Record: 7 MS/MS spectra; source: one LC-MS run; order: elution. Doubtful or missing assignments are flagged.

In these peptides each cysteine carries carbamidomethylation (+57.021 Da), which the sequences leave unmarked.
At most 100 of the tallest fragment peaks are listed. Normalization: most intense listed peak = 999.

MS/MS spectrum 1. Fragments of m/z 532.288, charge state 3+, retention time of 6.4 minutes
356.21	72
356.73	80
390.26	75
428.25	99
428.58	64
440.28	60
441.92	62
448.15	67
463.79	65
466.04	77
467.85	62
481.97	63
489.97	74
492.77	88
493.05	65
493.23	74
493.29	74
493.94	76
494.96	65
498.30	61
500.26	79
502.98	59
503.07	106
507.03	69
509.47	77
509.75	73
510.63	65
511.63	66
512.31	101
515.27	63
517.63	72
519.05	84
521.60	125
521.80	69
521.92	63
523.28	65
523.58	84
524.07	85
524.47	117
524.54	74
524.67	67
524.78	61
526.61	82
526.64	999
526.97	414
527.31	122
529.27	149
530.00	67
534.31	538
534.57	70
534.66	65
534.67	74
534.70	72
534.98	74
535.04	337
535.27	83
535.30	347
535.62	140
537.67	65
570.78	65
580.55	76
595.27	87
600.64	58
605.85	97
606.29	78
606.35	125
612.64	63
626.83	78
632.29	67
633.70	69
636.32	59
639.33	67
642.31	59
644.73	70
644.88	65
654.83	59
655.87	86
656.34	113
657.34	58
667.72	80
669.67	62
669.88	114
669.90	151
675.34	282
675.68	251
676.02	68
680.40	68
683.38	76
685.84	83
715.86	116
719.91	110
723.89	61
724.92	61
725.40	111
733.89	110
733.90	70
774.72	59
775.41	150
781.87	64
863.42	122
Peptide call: no confident match

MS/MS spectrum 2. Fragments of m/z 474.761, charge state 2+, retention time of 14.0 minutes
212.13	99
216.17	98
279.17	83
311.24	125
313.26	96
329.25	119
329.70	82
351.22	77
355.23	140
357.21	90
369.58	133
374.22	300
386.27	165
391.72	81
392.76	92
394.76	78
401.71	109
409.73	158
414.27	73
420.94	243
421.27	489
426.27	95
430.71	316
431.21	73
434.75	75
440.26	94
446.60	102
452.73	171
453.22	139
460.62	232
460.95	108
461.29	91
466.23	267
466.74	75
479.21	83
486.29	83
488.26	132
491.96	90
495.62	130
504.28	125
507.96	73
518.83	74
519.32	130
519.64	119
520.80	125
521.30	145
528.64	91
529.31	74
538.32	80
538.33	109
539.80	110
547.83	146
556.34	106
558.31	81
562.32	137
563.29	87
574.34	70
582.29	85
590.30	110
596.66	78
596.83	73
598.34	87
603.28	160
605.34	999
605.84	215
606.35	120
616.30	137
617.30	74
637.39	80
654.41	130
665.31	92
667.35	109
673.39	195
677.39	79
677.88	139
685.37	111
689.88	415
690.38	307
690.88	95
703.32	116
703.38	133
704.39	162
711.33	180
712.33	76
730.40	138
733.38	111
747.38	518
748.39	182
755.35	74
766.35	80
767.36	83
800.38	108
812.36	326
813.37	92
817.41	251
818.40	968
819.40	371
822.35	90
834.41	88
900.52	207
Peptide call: none found

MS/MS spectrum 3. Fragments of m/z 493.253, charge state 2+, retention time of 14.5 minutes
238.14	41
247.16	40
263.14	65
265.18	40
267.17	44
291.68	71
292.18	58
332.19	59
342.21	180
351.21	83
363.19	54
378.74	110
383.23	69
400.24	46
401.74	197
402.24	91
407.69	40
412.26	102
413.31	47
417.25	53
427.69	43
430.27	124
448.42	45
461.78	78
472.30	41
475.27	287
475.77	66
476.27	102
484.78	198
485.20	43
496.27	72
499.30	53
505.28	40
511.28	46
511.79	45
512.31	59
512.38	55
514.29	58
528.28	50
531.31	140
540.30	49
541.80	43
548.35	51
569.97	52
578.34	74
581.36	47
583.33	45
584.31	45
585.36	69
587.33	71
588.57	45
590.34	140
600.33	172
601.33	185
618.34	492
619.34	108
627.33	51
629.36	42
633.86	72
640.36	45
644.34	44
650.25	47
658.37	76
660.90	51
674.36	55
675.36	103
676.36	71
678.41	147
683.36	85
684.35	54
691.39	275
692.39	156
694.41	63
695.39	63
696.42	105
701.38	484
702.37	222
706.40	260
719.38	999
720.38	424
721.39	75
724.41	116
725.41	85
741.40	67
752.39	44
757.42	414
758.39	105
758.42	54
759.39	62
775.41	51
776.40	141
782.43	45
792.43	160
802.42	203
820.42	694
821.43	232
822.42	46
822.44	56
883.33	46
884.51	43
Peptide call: unknown

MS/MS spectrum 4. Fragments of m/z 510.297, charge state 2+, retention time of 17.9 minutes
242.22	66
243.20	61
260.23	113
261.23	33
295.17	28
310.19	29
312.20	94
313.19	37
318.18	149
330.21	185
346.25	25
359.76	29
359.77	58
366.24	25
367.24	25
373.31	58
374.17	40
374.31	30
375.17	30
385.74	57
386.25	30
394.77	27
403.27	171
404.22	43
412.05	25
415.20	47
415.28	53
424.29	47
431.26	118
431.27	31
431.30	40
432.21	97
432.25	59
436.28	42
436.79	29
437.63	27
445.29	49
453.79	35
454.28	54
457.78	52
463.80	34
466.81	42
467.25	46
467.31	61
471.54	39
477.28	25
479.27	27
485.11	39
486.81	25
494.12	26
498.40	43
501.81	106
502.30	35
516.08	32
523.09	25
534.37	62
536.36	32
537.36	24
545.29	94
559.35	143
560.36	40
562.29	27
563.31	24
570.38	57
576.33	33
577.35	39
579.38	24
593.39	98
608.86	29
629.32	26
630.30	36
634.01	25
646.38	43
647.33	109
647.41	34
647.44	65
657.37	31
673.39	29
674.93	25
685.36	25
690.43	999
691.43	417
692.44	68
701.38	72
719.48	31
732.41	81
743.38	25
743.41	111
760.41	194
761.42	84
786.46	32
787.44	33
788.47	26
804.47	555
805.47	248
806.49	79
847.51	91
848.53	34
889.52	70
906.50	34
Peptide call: SKNPGYIKL, 98%
PTMs: none
Share of listed intensity explained: 49%
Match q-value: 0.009
Matched peaks:
242.22 → y2-H2O
260.23 → y2
312.20 → b3-H2O
330.21 → b3
373.31 → y3
536.36 → y4
576.33 → y5-NH3
593.39 → y5
629.32 → b6-H2O
630.30 → b6-NH3
647.33 → b6
673.39 → y6-NH3
690.43 → y6
691.43 → y6 13C
732.41 → a7
743.41 → b7-NH3
760.41 → b7
761.42 → b7 13C
787.44 → y7-NH3
804.47 → y7
805.47 → y7 13C

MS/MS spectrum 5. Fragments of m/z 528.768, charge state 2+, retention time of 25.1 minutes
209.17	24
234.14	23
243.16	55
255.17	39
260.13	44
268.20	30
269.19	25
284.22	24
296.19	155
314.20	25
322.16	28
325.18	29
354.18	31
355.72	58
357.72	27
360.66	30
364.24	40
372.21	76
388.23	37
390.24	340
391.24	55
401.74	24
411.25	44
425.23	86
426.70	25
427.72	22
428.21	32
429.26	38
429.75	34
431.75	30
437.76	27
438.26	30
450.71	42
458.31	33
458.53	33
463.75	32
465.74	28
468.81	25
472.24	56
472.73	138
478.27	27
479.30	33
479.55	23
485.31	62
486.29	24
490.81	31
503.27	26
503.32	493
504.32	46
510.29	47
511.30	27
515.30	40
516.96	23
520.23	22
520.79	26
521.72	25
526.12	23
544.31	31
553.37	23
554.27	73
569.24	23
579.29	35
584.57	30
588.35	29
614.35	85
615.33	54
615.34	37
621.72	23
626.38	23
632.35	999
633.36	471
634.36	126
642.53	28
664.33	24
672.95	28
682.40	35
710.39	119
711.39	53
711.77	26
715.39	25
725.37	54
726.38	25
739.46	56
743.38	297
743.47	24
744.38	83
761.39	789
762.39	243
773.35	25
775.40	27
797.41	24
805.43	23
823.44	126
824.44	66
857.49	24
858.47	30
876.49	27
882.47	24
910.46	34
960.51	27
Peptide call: (-17.03)-QAIEERQSL, 90%
PTMs: cyclisation to pyroglutamate on the N-terminus
Share of listed intensity explained: 54%
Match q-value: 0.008
Matched peaks:
268.20 → a3
296.19 → b3
425.23 → b4
485.31 → y4-H2O
503.32 → y4
504.32 → y4 13C
554.27 → b5
614.35 → y5-H2O
632.35 → y5
633.36 → y5 13C
710.39 → b6
711.39 → b6 13C
743.38 → y6-H2O
761.39 → y6
762.39 → y6 13C
857.49 → y7-NH3

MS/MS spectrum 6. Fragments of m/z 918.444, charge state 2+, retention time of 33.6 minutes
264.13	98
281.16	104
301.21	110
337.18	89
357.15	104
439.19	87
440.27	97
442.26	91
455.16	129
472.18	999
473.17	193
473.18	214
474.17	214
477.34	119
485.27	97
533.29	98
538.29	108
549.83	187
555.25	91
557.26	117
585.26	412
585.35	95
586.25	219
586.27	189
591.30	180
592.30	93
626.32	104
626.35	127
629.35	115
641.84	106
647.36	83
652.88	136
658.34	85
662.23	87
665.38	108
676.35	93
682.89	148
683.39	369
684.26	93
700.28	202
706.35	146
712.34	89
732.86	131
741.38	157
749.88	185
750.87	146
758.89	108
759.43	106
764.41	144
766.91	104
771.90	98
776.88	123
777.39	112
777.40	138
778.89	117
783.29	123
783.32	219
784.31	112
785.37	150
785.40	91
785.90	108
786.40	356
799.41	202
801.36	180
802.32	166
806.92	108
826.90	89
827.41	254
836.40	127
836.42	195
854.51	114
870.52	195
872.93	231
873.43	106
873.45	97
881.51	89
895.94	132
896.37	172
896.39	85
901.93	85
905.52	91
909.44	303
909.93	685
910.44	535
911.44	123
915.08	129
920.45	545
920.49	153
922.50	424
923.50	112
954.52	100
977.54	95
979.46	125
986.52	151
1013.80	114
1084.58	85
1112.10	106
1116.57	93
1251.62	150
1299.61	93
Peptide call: (-17.03)-QNMDLDTIKEKAQATF, 99%
PTMs: cyclisation to pyroglutamate on the N-terminus
Share of listed intensity explained: 30%
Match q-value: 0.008
Matched peaks:
357.15 → b3
455.16 → b4-NH3
472.18 → b4
473.17 → b4 13C
557.26 → a5
585.26 → b5
626.35 → y11++
647.36 → y6-H2O
665.38 → y6
682.89 → y12++
700.28 → b6
777.40 → y7-NH3
783.32 → b7-H2O
801.36 → b7
896.37 → b8-H2O
905.52 → y8-NH3
909.93 → precursor-H2O++
922.50 → y8
923.50 → y8 13C
1251.62 → y11
1299.61 → b11

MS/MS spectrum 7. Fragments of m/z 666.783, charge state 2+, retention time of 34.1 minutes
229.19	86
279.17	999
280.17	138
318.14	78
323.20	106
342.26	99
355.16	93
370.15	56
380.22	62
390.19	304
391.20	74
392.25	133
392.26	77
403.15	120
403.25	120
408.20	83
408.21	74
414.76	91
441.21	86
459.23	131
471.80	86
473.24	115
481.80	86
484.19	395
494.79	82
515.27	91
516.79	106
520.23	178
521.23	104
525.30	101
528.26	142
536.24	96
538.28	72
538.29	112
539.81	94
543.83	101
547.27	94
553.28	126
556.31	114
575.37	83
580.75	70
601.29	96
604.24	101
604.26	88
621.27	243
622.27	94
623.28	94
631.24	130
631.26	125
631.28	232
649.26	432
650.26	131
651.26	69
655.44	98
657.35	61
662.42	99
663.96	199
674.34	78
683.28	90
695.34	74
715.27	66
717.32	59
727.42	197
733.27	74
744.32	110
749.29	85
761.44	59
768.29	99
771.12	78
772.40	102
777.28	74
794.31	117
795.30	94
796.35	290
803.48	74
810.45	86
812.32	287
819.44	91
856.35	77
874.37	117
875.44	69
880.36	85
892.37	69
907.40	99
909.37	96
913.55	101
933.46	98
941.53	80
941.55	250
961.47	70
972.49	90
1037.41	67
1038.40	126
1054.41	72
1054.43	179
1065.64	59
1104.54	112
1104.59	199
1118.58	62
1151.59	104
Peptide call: no reliable match

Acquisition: The sample originates from Homo sapiens. Retina homogenised, reduced/alkylated, in-solution digestion with trypsin, chymotrypsin or LysC+AspN; Evosep One C18 (30 samples/day), timsTOF Pro 2, positive mode dda-PASEF. Experimental condition: material: neural retina; clinical group: healthy (no visual impairment). Proteolysis: chymotrypsin. Instrument = timsTOF Pro 2. MS2 resolution: low (0.5 m/z tolerance).